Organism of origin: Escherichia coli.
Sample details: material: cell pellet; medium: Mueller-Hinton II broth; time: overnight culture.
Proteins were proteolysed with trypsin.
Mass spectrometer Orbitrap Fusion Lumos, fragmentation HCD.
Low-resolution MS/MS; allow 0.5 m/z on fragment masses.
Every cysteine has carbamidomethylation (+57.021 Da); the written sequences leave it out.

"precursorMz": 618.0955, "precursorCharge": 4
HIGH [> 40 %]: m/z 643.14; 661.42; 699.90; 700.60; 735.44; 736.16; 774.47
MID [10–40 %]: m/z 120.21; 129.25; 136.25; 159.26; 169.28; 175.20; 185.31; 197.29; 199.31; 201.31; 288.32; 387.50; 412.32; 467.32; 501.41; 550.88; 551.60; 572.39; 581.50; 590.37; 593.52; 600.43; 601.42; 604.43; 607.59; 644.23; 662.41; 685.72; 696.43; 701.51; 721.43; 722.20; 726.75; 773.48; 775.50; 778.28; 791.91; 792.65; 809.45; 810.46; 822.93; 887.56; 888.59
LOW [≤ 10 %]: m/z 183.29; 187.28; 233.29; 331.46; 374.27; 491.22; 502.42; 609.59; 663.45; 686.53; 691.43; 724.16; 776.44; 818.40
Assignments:
mz,ion
175.20,y1
288.32,y2
501.41,y4
661.42,y5
774.47,y6
887.56,y7
593.52,y10^2
685.72,y12^2
197.29,b2
412.32,b4
696.43,b6
809.45,b7
550.88,b10^2
607.59,b11^2
643.14,b12^2
699.90,b13^2
735.44,b14^2
791.91,b15^2
120.21,imm(F)
502.42,y4 iso1
662.41,y5 iso1
775.50,y6 iso1
810.46,b7 iso1
Candidates, best first: {"[+26.0157]-LGSQFHIPHGLANALLICNVIR": 0.80}
Observed mass: 2468.353 Da